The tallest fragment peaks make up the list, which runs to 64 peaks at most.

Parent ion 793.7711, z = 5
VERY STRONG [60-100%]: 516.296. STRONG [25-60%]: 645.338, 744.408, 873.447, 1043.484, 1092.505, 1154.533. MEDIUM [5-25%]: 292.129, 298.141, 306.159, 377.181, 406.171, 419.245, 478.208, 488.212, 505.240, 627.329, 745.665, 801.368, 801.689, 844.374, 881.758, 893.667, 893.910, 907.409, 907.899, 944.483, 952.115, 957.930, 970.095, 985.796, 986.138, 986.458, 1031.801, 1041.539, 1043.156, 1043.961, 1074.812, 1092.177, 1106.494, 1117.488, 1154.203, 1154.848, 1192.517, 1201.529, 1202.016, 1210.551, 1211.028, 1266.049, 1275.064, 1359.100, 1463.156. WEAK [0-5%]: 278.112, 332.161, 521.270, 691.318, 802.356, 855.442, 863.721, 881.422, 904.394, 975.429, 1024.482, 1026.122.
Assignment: VNYQWFGDTPDERC[+57.0215]SHLVRWDFDPAEVEPIMR (90%)
Modifications: carbamidomethylation on C14; Theoretical neutral mass: 3963.8097 Da; Explained intensity: 60%
What each peak is:
- 278.11: internal-NY
- 292.13: internal-YQ
- 298.14: internal-PAE
- 306.16: y2
- 377.18: b3
- 406.17: internal-NYQ
- 419.25: y3
- 478.21: internal-YQW
- 488.21: b4-NH3
- 505.24: b4
- 516.30: y4
- 521.27: y9 2+
- 627.33: y5-H2O
- 645.34: y5
- 691.32: b5
- 744.41: y6
- 855.44: y7-H2O
- 873.45: y7
- 881.42: y21 3+
- 881.76: y21 3+ 13C
- 944.48: y8
- 952.12: y23 3+
- 975.43: b23 3+
- 985.80: y24 3+
- 986.14: y24 3+ 13C
- 1041.54: y9
- 1043.16: y26 3+
- 1043.48: y26 3+ 13C
- 1092.18: y27 3+
- 1092.51: y27 3+ 13C
- 1154.20: y28 3+

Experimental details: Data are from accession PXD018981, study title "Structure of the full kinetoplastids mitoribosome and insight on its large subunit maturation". Organisms in this study: Leishmania tarentolae and Trypanosoma cruzi cruzi. The sample was digested using trypsin. Instrument of acquisition: Q Exactive.